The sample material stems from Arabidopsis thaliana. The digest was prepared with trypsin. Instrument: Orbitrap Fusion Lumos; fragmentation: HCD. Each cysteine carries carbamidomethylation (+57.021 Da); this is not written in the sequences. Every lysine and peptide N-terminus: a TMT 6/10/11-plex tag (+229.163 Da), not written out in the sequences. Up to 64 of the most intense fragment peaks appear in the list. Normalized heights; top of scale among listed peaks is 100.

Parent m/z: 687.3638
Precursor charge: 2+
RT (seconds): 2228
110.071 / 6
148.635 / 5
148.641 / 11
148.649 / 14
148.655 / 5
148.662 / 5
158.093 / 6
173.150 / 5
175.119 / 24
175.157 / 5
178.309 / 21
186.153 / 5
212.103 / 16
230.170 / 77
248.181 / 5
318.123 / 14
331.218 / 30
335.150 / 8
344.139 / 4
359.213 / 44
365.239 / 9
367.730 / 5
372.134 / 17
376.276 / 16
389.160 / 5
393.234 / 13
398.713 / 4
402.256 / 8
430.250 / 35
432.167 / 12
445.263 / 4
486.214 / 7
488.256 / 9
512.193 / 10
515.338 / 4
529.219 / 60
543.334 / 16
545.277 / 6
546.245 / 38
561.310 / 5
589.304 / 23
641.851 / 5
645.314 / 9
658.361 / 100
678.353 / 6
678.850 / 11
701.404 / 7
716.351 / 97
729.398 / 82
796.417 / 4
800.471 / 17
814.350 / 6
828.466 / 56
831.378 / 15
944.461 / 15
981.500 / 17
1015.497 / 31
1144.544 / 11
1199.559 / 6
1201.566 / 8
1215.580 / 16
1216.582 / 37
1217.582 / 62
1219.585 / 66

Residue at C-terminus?
That is arginine (R).

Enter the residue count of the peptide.
Number of residues: 10.

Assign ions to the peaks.
158.093 -> y1-NH3; 175.119 -> y1; 212.103 -> PN internal; 230.170 -> cleaved tag; 318.123 -> y2-NH3; 331.218 -> a1; 335.150 -> y2; 359.213 -> b1; 372.134 -> PNC internal; 402.256 -> a2; 430.250 -> b2; 432.167 -> y3-NH3; 515.338 -> a3; 529.219 -> y4-NH3; 543.334 -> b3; 546.245 -> y4; 645.314 -> y5; 658.361 -> b4; 678.353 -> prec-H2O++; 701.404 -> a5; 716.351 -> y6; 729.398 -> b5; 800.471 -> a6; 814.350 -> y7-NH3; 828.466 -> b6; 831.378 -> y7; 944.461 -> y8; 1015.497 -> y9

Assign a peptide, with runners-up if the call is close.
1. EALDAVPNCR, high